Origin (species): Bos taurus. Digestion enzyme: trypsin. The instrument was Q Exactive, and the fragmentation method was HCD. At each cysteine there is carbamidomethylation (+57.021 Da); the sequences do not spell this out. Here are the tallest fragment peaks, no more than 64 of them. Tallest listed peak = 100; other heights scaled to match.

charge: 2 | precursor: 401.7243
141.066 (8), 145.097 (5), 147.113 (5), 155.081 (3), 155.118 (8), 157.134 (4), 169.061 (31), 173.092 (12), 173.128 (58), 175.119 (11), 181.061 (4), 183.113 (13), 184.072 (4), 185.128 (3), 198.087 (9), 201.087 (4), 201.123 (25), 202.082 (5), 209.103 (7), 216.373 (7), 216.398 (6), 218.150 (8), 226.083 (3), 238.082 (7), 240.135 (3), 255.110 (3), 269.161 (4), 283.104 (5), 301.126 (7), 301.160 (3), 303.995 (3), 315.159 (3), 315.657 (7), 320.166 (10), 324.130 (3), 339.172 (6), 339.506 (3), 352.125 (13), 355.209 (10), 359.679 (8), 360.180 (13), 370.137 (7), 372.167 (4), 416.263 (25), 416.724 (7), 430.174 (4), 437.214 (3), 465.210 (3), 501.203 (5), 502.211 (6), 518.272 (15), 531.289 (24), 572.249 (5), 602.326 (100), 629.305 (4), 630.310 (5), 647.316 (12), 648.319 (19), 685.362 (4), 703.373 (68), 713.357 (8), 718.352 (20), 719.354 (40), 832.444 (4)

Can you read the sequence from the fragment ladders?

In neutral form, the 2+ precursor at m/z 401.7243 has a mass of 801.434 Da.

y series from the C-terminal end, starting value H2O + H+ (19.018):
y1 175.119: +156.101 = R
y3 416.263: +241.144 = a gap, perhaps L/I + Q
y4 531.289: +115.026 = D
y5 602.326: +71.037 = A
y6 703.373: +101.047 = T
The gap from the last y ion to the whole peptide (MH+) is 99.07, which corresponds to V

The steps fix VTAD<gap 241.144>R, where a mass stands for residues that they leave open.

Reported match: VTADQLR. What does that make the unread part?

The gap of 241.144 is QL, calculated 241.143.
Peptide mass: 801.434 Da (calculated).

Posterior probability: 99%
Marked peaks: 175.119 y1 | 416.263 y3 | 531.289 y4 | 602.326 y5 | 703.373 y6 | 201.123 b2 | 685.362 y6-H2O | 183.113 b2-H2O | 173.128 a2 | 145.097 int TA-CO | 155.081 int TA-H2O | 173.092 int TA